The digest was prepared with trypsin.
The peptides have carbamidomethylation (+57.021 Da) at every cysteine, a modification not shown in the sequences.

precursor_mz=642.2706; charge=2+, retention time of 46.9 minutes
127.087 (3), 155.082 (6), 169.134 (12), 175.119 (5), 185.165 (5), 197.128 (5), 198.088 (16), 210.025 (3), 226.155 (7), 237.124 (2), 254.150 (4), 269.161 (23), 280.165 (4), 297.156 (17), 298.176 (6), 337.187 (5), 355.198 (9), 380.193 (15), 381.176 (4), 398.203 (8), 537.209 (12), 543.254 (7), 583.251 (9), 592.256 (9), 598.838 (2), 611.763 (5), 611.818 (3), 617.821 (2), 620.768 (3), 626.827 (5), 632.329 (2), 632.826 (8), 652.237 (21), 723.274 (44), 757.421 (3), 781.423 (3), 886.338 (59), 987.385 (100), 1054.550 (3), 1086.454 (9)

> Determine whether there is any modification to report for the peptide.
Yes. Present: carbamylation on the N-terminus.

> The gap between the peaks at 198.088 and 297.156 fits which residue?
Spacing 99.068 -> valine (V), residue mass 99.068.

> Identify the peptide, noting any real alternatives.
[Carbamyl]-GPVTYADCSDR (fairly confident, 90%)

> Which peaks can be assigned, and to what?
int PV-CO 169.13 | y_1 175.12 | int PV 197.13 | b_2 198.09 | a_3 269.16 | int PVT-H2O 280.17 | b_3 297.16 | int PVT 298.18 | b_4-H2O 380.19 | b_4 398.20 | y_4 537.21 | b_5-H2O 543.25 | y_10-H2O²⁺ 583.25 | y_10²⁺ 592.26 | y_5 652.24 | y_6 723.27 | y_7 886.34 | y_8 987.39 | y_9 1086.45